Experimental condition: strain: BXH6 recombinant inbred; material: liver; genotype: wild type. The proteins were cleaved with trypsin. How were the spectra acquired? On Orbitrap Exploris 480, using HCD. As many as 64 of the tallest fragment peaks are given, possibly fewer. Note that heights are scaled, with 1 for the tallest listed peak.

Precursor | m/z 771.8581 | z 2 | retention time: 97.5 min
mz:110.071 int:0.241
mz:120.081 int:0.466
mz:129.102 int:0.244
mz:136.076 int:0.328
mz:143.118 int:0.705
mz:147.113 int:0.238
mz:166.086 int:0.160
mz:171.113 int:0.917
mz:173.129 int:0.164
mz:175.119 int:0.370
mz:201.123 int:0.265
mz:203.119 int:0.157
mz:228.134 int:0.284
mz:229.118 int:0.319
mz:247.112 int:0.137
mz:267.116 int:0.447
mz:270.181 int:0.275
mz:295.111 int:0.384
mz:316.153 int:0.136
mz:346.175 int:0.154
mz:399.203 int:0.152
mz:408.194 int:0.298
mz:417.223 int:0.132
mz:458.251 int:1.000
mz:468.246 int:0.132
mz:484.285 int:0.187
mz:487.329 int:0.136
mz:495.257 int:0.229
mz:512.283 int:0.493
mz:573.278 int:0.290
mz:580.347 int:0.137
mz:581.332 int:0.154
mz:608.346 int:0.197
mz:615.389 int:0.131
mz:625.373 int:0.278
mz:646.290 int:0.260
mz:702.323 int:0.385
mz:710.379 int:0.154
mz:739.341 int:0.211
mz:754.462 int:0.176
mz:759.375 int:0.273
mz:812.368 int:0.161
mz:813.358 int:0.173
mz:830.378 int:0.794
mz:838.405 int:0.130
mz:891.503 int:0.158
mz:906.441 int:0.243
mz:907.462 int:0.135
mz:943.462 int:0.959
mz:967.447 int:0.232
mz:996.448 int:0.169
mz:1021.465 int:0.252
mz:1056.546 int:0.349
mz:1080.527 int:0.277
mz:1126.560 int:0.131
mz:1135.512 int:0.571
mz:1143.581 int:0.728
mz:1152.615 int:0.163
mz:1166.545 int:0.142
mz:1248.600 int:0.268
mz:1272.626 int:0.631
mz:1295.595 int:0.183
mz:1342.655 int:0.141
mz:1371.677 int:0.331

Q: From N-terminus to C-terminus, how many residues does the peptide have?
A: 12 residues long.

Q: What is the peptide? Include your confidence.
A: M[+15.9949]FLNDFLNDQNR, 99%

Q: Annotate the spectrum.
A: 120.081 [F immonium] | 175.119 [y1] | 267.116 [a2] | 295.111 [b2] | 408.194 [b3] | 417.223 [y3] | 646.290 [y5] | 759.375 [y6] | 906.441 [y7] | 1021.465 [y8] | 1135.512 [y9] | 1248.600 [y10]
Probably mixed in: AVVESLLQEDPWR, 2+, precursor 771.41. Ions: 171.113 [b2] | 270.181 [b3] | 458.251 [y3] | 573.278 [y4] | 702.323 [y5] | 830.378 [y6] | 943.462 [y7] | 1056.546 [y8] | 1143.581 [y9] | 1272.626 [y10]